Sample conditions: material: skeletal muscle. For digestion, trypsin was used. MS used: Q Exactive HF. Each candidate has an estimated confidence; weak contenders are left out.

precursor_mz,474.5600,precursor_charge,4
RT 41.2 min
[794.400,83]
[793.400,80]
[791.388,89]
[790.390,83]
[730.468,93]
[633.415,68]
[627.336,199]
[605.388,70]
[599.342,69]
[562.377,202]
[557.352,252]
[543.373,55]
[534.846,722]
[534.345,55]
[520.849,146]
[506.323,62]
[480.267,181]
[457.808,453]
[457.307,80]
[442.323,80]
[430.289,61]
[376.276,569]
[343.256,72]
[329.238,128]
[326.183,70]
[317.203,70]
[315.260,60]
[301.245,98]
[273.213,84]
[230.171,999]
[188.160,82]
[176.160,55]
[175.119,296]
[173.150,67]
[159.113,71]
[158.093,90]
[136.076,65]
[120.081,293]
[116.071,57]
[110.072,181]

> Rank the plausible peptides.
(+229.16)-VLDK(+229.16)PGPPASVK(+229.16) (90%)

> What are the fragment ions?
tag ion at 230.171, b6++ at 534.846, y1 at 376.276, b4++ at 457.808, b3 at 557.352, y3 at 562.377, b1 at 329.238, a1 at 301.245, y5 at 730.468, b2 at 442.323, y4 at 633.415

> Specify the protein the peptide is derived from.
Titin (Ttn, A2ASS6), residues 21174 to 21185.

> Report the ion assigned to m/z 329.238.
m/z 329.238 corresponds to b1, i.e. the first residue (V), charge 1+.

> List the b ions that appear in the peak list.
b1, b2, b3, b4 and b6.